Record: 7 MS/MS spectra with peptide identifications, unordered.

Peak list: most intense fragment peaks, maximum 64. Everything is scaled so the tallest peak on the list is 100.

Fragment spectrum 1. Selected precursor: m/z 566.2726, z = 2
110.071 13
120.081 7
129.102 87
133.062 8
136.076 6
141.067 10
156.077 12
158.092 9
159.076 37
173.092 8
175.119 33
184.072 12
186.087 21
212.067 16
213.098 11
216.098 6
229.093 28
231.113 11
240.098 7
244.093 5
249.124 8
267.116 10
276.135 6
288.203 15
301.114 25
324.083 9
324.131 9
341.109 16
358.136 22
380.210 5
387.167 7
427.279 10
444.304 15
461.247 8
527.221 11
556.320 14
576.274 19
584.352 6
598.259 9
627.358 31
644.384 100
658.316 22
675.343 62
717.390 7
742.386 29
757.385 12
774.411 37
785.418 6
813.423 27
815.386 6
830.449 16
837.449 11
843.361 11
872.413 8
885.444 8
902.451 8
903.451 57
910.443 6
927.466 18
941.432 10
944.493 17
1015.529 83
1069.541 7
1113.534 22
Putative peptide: NNEVVDRATN (prob. 99%)
Cleavages seen: 6 of 9 | Protein match: Succinate-semialdehyde dehydrogenase, mitochondrial (alh-7, O02266) | Residues whose order the peaks leave open: R7-T9
What each peak is:
110.071 13 n/a
120.081 7 n/a
129.102 87 n/a
133.062 8 y1
136.076 6 n/a
141.067 10 n/a
156.077 12 n/a
158.092 9 n/a
159.076 37 n/a
173.092 8 n/a
175.119 33 n/a
184.072 12 n/a
186.087 21 n/a
212.067 16 b2-NH3
213.098 11 n/a
216.098 6 y2-H2O
229.093 28 b2
231.113 11 n/a
240.098 7 n/a
244.093 5 n/a
249.124 8 n/a
267.116 10 n/a
276.135 6 n/a
288.203 15 n/a
301.114 25 n/a
324.083 9 n/a
324.131 9 n/a
341.109 16 b3-NH3
358.136 22 b3
380.210 5 n/a
387.167 7 n/a
427.279 10 n/a
444.304 15 n/a
461.247 8 y4
527.221 11 n/a
556.320 14 n/a
576.274 19 y5
584.352 6 n/a
598.259 9 n/a
627.358 31 n/a
644.384 100 n/a
658.316 22 y6-NH3
675.343 62 y6
717.390 7 n/a
742.386 29 n/a
757.385 12 y7-NH3
774.411 37 y7
785.418 6 n/a
813.423 27 n/a
815.386 6 n/a
830.449 16 n/a
837.449 11 n/a
843.361 11 n/a
872.413 8 n/a
885.444 8 y8-H2O
902.451 8 n/a
903.451 57 y8
910.443 6 n/a
927.466 18 n/a
941.432 10 n/a
944.493 17 n/a
1015.529 83 n/a
1069.541 7 n/a
1113.534 22 n/a

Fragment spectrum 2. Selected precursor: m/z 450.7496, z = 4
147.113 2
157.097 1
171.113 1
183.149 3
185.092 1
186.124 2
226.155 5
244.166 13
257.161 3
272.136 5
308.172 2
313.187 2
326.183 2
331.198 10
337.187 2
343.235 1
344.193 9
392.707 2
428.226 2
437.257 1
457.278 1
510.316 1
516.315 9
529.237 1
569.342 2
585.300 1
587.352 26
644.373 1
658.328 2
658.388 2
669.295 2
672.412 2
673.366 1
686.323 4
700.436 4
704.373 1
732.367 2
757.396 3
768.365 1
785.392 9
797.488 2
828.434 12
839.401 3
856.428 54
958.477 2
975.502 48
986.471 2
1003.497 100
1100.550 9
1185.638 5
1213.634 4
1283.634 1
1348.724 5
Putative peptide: RDEREVAFPIAGKSPK (prob. 99%)
Cleavages seen: 11 of 15 | Protein match: Acetyl-CoA hydrolase (acer-1, Q18599) | Residues whose order the peaks leave open: R1-D2, E3-E5, G12-K13
What each peak is:
147.113 2 y1
157.097 1 y3-H2O^2+
171.113 1 internal-VA
183.149 3 n/a
185.092 1 internal-SP
186.124 2 internal-GK
226.155 5 y2-H2O
244.166 13 y2
257.161 3 internal-AGK
272.136 5 b2
308.172 2 n/a
313.187 2 y3-H2O
326.183 2 n/a
331.198 10 y3
337.187 2 n/a
343.235 1 n/a
344.193 9 internal-AGKS
392.707 2 n/a
428.226 2 n/a
437.257 1 n/a
457.278 1 n/a
510.316 1 n/a
516.315 9 y5
529.237 1 n/a
569.342 2 y6-H2O
585.300 1 n/a
587.352 26 y6
644.373 1 n/a
658.328 2 a5
658.388 2 n/a
669.295 2 b5-NH3
672.412 2 n/a
673.366 1 n/a
686.323 4 b5
700.436 4 y7
704.373 1 n/a
732.367 2 n/a
757.396 3 a6
768.365 1 b6-NH3
785.392 9 b6
797.488 2 y8
828.434 12 a7
839.401 3 b7-NH3
856.428 54 b7
958.477 2 n/a
975.502 48 a8
986.471 2 b8-NH3
1003.497 100 b8
1100.550 9 b9
1185.638 5 a10
1213.634 4 b10
1283.634 1 n/a
1348.724 5 n/a

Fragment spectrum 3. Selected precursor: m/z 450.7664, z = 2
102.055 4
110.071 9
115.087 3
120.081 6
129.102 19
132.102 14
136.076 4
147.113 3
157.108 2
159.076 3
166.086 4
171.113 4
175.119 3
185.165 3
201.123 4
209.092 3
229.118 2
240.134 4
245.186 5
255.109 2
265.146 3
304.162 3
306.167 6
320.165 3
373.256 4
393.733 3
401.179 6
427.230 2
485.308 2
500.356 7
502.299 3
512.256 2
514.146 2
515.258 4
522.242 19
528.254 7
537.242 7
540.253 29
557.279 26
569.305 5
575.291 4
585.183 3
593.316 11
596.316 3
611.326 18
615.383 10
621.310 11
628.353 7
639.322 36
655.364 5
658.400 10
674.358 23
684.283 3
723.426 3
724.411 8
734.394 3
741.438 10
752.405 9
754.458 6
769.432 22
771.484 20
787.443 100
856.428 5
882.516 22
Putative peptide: ERDRVIL (prob. 99%)
Cleavages seen: 6 of 6 | Residues whose order the peaks leave open: none
What each peak is:
102.055 4 a1
110.071 9 n/a
115.087 3 n/a
120.081 6 n/a
129.102 19 n/a
132.102 14 y1
136.076 4 n/a
147.113 3 n/a
157.108 2 n/a
159.076 3 n/a
166.086 4 n/a
171.113 4 n/a
175.119 3 n/a
185.165 3 n/a
201.123 4 n/a
209.092 3 n/a
229.118 2 n/a
240.134 4 n/a
245.186 5 y2
255.109 2 n/a
265.146 3 n/a
304.162 3 n/a
306.167 6 n/a
320.165 3 b5-NH3^2+
373.256 4 n/a
393.733 3 n/a
401.179 6 b3
427.230 2 n/a
485.308 2 n/a
500.356 7 y4
502.299 3 n/a
512.256 2 n/a
514.146 2 n/a
515.258 4 n/a
522.242 19 n/a
528.254 7 n/a
537.242 7 n/a
540.253 29 b4-NH3
557.279 26 b4
569.305 5 n/a
575.291 4 n/a
585.183 3 n/a
593.316 11 n/a
596.316 3 n/a
611.326 18 n/a
615.383 10 y5
621.310 11 n/a
628.353 7 n/a
639.322 36 b5-NH3
655.364 5 n/a
658.400 10 n/a
674.358 23 n/a
684.283 3 n/a
723.426 3 n/a
724.411 8 n/a
734.394 3 n/a
741.438 10 a6
752.405 9 b6-NH3
754.458 6 y6-NH3
769.432 22 b6
771.484 20 y6
787.443 100 n/a
856.428 5 n/a
882.516 22 n/a

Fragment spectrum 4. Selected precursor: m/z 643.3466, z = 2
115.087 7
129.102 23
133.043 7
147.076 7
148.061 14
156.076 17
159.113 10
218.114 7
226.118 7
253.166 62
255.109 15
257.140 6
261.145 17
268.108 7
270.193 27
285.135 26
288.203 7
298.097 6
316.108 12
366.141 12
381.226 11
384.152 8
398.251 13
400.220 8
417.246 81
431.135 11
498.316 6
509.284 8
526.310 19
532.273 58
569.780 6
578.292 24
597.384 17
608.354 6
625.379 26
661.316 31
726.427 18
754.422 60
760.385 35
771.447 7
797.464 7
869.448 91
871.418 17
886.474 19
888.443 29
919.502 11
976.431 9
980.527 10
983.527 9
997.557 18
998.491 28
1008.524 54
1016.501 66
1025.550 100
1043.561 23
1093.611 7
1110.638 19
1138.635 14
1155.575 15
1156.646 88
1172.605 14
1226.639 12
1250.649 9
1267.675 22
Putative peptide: LRQQVEDRLE (prob. 99%)
Cleavages seen: 9 of 9 | Protein match: Nucleolar protein 56 (nol-56, Q21276) | Residues whose order the peaks leave open: none
What each peak is:
115.087 7 n/a
129.102 23 n/a
133.043 7 n/a
147.076 7 n/a
148.061 14 y1
156.076 17 n/a
159.113 10 n/a
218.114 7 n/a
226.118 7 n/a
253.166 62 b2-NH3
255.109 15 n/a
257.140 6 n/a
261.145 17 y2
268.108 7 n/a
270.193 27 b2
285.135 26 n/a
288.203 7 n/a
298.097 6 n/a
316.108 12 n/a
366.141 12 n/a
381.226 11 b3-NH3
384.152 8 n/a
398.251 13 b3
400.220 8 y3-NH3
417.246 81 y3
431.135 11 n/a
498.316 6 a4
509.284 8 b4-NH3
526.310 19 b4
532.273 58 y4
569.780 6 n/a
578.292 24 y9-NH3^2+
597.384 17 a5
608.354 6 b5-NH3
625.379 26 b5
661.316 31 y5
726.427 18 a6
754.422 60 b6
760.385 35 y6
771.447 7 n/a
797.464 7 n/a
869.448 91 b7
871.418 17 y7-NH3
886.474 19 n/a
888.443 29 y7
919.502 11 n/a
976.431 9 n/a
980.527 10 n/a
983.527 9 n/a
997.557 18 a8
998.491 28 y8-H2O
1008.524 54 b8-NH3
1016.501 66 y8
1025.550 100 b8
1043.561 23 n/a
1093.611 7 n/a
1110.638 19 a9
1138.635 14 b9
1155.575 15 y9-NH3
1156.646 88 n/a
1172.605 14 y9
1226.639 12 n/a
1250.649 9 n/a
1267.675 22 n/a

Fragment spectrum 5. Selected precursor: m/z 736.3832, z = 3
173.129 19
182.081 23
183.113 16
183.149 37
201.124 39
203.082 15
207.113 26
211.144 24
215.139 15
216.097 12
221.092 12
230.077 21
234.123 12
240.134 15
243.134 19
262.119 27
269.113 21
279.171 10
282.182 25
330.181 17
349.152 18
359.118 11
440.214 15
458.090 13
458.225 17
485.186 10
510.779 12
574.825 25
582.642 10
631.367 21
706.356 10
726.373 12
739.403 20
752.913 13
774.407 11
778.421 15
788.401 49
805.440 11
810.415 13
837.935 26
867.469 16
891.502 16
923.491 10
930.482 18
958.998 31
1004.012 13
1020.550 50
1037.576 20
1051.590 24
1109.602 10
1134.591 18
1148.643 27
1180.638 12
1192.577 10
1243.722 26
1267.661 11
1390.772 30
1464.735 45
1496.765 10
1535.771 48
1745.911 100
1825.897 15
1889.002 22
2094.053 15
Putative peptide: ISFNPIAPRNEIEKIESSY (prob. 99%)
Cleavages seen: 11 of 18 | Residues whose order the peaks leave open: P5-I6, P8-E13, E16-S17
What each peak is:
173.129 19 a2
182.081 23 y1
183.113 16 b2-H2O
183.149 37 n/a
201.124 39 b2
203.082 15 n/a
207.113 26 n/a
211.144 24 n/a
215.139 15 n/a
216.097 12 n/a
221.092 12 n/a
230.077 21 n/a
234.123 12 n/a
240.134 15 n/a
243.134 19 n/a
262.119 27 n/a
269.113 21 y2
279.171 10 n/a
282.182 25 internal-PIA
330.181 17 b3-H2O
349.152 18 internal-SFN
359.118 11 n/a
440.214 15 n/a
458.090 13 n/a
458.225 17 n/a
485.186 10 y4
510.779 12 n/a
574.825 25 n/a
582.642 10 n/a
631.367 21 n/a
706.356 10 n/a
726.373 12 y6
739.403 20 n/a
752.913 13 n/a
774.407 11 n/a
778.421 15 n/a
788.401 49 n/a
805.440 11 b14^2+
810.415 13 n/a
837.935 26 n/a
867.469 16 n/a
891.502 16 n/a
923.491 10 n/a
930.482 18 y16^2+
958.998 31 n/a
1004.012 13 y17^2+
1020.550 50 n/a
1037.576 20 n/a
1051.590 24 n/a
1109.602 10 n/a
1134.591 18 n/a
1148.643 27 n/a
1180.638 12 n/a
1192.577 10 n/a
1243.722 26 n/a
1267.661 11 n/a
1390.772 30 n/a
1464.735 45 y12
1496.765 10 n/a
1535.771 48 y13
1745.911 100 y15
1825.897 15 n/a
1889.002 22 n/a
2094.053 15 y18

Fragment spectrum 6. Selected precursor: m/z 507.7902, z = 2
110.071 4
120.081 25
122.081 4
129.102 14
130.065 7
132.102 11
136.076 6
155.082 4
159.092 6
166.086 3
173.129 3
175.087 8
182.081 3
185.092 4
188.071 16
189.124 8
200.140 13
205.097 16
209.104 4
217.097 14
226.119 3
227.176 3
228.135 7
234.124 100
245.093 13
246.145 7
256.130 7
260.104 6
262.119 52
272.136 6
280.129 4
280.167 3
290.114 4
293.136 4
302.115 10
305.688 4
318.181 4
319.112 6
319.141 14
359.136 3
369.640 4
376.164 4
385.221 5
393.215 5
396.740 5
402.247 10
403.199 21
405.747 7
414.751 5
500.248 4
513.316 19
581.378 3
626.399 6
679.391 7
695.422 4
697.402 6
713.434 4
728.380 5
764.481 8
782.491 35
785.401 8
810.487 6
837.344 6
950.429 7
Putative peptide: RDIKPSLW (prob. 90%)
Cleavages seen: 6 of 7 | Protein match: Uncharacterized protein R144.12 (R144.12, Q629J5) | Residues whose order the peaks leave open: R1-D2
What each peak is:
110.071 4 n/a
120.081 25 n/a
122.081 4 n/a
129.102 14 n/a
130.065 7 n/a
132.102 11 n/a
136.076 6 n/a
155.082 4 n/a
159.092 6 Imm-W
166.086 3 n/a
173.129 3 n/a
175.087 8 n/a
182.081 3 n/a
185.092 4 n/a
188.071 16 n/a
189.124 8 n/a
200.140 13 n/a
205.097 16 y1
209.104 4 n/a
217.097 14 n/a
226.119 3 n/a
227.176 3 n/a
228.135 7 n/a
234.124 100 n/a
245.093 13 n/a
246.145 7 n/a
256.130 7 n/a
260.104 6 n/a
262.119 52 n/a
272.136 6 b2
280.129 4 n/a
280.167 3 n/a
290.114 4 n/a
293.136 4 n/a
302.115 10 n/a
305.688 4 b5^2+
318.181 4 y2
319.112 6 n/a
319.141 14 n/a
359.136 3 n/a
369.640 4 n/a
376.164 4 n/a
385.221 5 b3
393.215 5 n/a
396.740 5 b7-H2O^2+
402.247 10 n/a
403.199 21 n/a
405.747 7 b7^2+
414.751 5 n/a
500.248 4 n/a
513.316 19 b4
581.378 3 n/a
626.399 6 n/a
679.391 7 b6-H2O
695.422 4 n/a
697.402 6 b6
713.434 4 n/a
728.380 5 n/a
764.481 8 n/a
782.491 35 a7
785.401 8 n/a
810.487 6 b7
837.344 6 n/a
950.429 7 n/a

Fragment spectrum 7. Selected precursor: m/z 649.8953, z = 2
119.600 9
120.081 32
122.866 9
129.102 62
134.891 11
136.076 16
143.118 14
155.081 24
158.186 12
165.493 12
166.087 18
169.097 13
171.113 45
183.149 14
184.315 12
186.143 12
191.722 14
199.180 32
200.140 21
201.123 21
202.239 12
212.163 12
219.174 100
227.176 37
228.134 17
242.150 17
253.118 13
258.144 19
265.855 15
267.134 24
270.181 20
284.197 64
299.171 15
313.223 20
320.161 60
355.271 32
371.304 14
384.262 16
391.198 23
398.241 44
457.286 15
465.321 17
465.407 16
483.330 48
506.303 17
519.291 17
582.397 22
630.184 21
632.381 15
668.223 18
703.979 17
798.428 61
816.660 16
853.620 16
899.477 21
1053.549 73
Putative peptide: VGLQVVAIKAPGF (prob. 99%)
Cleavages seen: 7 of 12 | Residues whose order the peaks leave open: V1-L3, V5-A7, P11-G12
What each peak is:
119.600 9 n/a
120.081 32 Imm-F
122.866 9 n/a
129.102 62 a2
134.891 11 n/a
136.076 16 n/a
143.118 14 n/a
155.081 24 n/a
158.186 12 n/a
165.493 12 n/a
166.087 18 y1
169.097 13 n/a
171.113 45 n/a
183.149 14 n/a
184.315 12 n/a
186.143 12 n/a
191.722 14 n/a
199.180 32 n/a
200.140 21 n/a
201.123 21 n/a
202.239 12 n/a
212.163 12 n/a
219.174 100 n/a
227.176 37 n/a
228.134 17 n/a
242.150 17 n/a
253.118 13 n/a
258.144 19 n/a
265.855 15 n/a
267.134 24 n/a
270.181 20 b3
284.197 64 internal-VAI
299.171 15 internal-GLQ
313.223 20 internal-AIK
320.161 60 y3
355.271 32 n/a
371.304 14 n/a
384.262 16 internal-AIKA
391.198 23 y4
398.241 44 b4
457.286 15 n/a
465.321 17 n/a
465.407 16 n/a
483.330 48 n/a
506.303 17 n/a
519.291 17 y5
582.397 22 n/a
630.184 21 n/a
632.381 15 y6
668.223 18 n/a
703.979 17 n/a
798.428 61 n/a
816.660 16 n/a
853.620 16 n/a
899.477 21 n/a
1053.549 73 n/a

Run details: The origin of the sample is Caenorhabditis elegans. Peptides were produced with chymotrypsin as the protease.